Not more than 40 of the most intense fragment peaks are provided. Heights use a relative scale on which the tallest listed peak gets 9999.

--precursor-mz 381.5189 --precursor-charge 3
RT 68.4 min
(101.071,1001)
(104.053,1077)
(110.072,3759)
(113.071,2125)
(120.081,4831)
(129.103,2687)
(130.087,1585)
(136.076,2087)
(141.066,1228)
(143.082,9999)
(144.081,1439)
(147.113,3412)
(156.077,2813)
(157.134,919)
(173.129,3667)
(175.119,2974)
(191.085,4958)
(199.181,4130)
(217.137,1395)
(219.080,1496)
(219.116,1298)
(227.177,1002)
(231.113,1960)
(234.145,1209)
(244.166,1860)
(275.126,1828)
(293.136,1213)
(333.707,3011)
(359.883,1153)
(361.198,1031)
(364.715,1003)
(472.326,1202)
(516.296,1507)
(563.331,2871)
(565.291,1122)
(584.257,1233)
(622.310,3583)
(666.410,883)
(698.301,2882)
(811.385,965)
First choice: SMLLNYQHH (prob. 95%)
Elemental formula: C50H75N15O14S
Mass error: +0.9 ppm
Intensity explained: 28%
Bonds covered: 6 of 8
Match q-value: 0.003
Termini: one end was not made by the enzyme
Residues whose order the peaks leave open: S1-M2, Y6-Q7
Ion assignments: 101.071 = imm Q; 104.053 = imm M; 110.072 = imm H; 136.076 = imm Y; 156.077 = y1; 191.085 = a2; 219.080 = b2; 275.126 = y2-H2O; 293.136 = y2; 584.257 = y4; 698.301 = y5; 811.385 = y6

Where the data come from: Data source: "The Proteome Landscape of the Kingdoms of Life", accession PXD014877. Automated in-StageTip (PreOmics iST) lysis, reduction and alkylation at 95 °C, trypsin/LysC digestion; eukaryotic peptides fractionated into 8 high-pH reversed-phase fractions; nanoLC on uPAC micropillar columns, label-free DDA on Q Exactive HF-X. Recorded for this sample: organism: Gallus gallus; fraction: high-pH fraction 7. The peptides come from proteins digested with trypsin. Fragmented by HCD.